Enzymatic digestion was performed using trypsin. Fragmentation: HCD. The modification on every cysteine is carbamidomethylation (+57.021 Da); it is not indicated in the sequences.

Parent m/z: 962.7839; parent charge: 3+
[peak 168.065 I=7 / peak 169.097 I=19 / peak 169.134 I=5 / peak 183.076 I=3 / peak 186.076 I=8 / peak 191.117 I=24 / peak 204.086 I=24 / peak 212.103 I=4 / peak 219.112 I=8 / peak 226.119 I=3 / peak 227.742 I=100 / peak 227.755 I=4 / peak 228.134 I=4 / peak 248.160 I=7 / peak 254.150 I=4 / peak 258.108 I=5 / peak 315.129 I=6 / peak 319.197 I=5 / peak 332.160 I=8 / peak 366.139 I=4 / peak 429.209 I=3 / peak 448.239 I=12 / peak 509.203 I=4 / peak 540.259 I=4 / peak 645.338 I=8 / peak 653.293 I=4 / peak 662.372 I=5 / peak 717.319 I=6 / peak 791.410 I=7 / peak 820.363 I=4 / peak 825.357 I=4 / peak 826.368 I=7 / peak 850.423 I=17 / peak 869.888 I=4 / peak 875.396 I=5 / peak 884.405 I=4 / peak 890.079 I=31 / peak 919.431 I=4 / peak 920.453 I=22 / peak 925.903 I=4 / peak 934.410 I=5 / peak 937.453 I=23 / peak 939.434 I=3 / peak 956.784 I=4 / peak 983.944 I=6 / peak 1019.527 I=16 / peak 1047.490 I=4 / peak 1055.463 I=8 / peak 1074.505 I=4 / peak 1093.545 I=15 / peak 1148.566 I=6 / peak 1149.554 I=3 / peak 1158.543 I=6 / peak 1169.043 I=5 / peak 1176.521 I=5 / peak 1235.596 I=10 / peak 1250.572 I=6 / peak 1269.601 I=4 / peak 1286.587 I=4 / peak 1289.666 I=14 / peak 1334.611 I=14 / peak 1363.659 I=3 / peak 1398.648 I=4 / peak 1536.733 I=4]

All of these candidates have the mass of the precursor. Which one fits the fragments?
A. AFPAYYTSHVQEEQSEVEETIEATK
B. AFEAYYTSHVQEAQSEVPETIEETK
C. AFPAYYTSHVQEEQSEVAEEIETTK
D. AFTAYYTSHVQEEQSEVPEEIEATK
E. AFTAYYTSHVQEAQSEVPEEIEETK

Choice A, AFPAYYTSHVQEEQSEVEETIEATK.

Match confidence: 99%
Peak labels:
191.117  a2
219.112  b2
248.160  y2
319.197  y3
332.160  internal-PAY
448.239  y4
645.338  y6-NH3
662.372  y6
791.410  y7
826.368  b14++
869.888  b15++
875.396  y15++
890.079  y23+++
920.453  y8
925.903  b16-NH3++
934.410  b16++
956.784  precursor-H2O+++
983.944  b17++
1019.527  y9
1148.566  y10
1169.043  y20++
1235.596  y11
1250.572  y21++
1334.611  y23++
1363.659  y12